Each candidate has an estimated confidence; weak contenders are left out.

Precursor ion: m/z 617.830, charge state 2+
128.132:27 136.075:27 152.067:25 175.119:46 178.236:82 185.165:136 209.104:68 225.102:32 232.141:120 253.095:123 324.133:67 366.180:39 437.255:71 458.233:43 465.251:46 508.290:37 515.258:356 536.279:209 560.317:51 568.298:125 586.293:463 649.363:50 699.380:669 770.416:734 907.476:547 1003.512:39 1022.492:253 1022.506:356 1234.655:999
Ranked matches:
  VLDHALAGPEGR | confident, 99%
PTMs: none
Monoisotopic mass: 1233.6466 Da
Intensity explained: 90%
Bonds covered: 10 of 11
From protein: Beta-catenin-like protein 1 (LOC113492728, A0A7E5VD00)
Order taken from the database: P9-E10
Peak assignments: 1234.655 = precursor, 770.416 = y8, 699.380 = y7, 907.476 = y9, 586.293 = y6, 515.258 = y5, 1022.506 = y10, 536.279 = b5, 185.165 = a2, 568.298 = y11++, 253.095 = internal-DH, 232.141 = y2, 209.104 = internal-HA, 324.133 = internal-DHA, 649.363 = b6, 465.251 = b4, 175.119 = y1, 458.233 = y4, 366.180 = internal-LDH, 1003.512 = b10, 508.290 = a5

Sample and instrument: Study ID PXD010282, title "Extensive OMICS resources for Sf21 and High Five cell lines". Species in the dataset: Spodoptera frugiperda and Trichoplusia ni. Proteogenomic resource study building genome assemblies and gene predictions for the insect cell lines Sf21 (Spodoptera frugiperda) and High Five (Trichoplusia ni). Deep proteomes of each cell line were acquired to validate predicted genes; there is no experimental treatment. Experimental condition: strain: High Five; material: cells; extract: tryptic peptides, high pH reversed-phase prefractionated; method: MaxQuant Andromeda peak list, HCD FTMS. Digestion of the proteins employed trypsin. Multiply charged fragments may be listed at their singly charged m/z, since the data were charge-deconvoluted.